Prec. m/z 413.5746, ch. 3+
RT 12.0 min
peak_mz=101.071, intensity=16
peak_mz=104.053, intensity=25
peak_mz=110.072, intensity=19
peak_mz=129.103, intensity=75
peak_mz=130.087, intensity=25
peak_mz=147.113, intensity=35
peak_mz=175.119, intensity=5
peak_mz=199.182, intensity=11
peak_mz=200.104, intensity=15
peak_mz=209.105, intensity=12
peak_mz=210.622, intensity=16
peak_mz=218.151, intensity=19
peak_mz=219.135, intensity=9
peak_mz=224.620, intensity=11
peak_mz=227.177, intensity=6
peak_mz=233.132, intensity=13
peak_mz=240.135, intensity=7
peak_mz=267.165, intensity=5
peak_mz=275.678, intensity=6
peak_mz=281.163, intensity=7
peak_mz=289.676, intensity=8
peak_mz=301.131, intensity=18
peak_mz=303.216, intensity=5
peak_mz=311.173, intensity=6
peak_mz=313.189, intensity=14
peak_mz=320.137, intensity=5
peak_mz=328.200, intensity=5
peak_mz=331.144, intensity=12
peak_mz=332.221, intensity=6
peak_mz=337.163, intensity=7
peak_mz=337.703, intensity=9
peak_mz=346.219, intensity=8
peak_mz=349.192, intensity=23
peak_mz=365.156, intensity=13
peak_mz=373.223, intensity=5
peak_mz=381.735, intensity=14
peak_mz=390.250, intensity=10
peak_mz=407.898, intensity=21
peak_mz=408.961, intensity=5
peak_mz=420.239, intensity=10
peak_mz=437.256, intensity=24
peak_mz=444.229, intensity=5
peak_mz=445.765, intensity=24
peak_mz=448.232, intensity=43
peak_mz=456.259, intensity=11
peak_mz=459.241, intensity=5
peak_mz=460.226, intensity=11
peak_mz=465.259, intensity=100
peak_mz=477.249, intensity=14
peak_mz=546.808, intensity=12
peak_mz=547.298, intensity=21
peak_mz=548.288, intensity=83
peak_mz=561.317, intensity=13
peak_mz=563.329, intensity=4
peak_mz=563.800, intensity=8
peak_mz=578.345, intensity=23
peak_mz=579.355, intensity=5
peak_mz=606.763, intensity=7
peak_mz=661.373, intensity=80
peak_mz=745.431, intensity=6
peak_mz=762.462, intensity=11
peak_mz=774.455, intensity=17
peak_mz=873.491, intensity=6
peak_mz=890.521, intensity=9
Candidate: KQAHILAQMAK
Probability correct: 99%
PTMs: none | Calculated mass: 1237.6965 Da | Share of listed intensity explained: 87% | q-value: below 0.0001 | Protein match: Rubredoxin-like domain-containing protein (SAMN02745219_03240, A0A1M6LTJ8) | Stretches of unproven order: K1-A3
Fragment matches:
147.113 → y1
218.151 → y2
349.192 → y3
477.249 → y4
548.288 → y5
661.373 → y6
774.455 → y7
456.259 → y8++
328.200 → b3
465.259 → b4
233.132 → b4++
578.345 → b5
289.676 → b5++
346.219 → b6++
762.462 → b7
381.735 → b7++
890.521 → b8
445.765 → b8++
546.808 → b10++
129.103 → y1-H2O
130.087 → y1-NH3
459.241 → y4-H2O
460.226 → y4-NH3
547.298 → y10-NH3++
240.135 → b2-NH3
311.173 → b3-NH3
448.232 → b4-NH3
224.620 → b4-NH3++
561.317 → b5-NH3
281.163 → b5-NH3++
337.703 → b6-NH3++
745.431 → b7-NH3
373.223 → b7-NH3++
873.491 → b8-NH3
437.256 → b8-NH3++
407.898 → precursor-NH3+++
199.182 → int(IL-CO)
200.104 → int(QA)
209.105 → int(AH)
227.177 → int(IL)
313.189 → int(LAQ)
331.144 → int(AQM)
337.163 → int(QAH)
444.229 → int(LAQM)
101.071 → Imm-Q
104.053 → Imm-M
110.072 → Imm-H

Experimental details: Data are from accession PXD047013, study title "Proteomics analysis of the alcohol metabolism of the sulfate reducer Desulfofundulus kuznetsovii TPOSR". The sample was prepared from Desulfofundulus sp. TPOSR. Experimental condition: strain: TPOSR (DSM 110707); genome: GCF_011393055.1; material: cells; treatment: lactate (20 mM) as electron donor; time: mid-exponential phase. Protease: trypsin. Spectra from Orbitrap Exploris 480, fragmentation method HCD.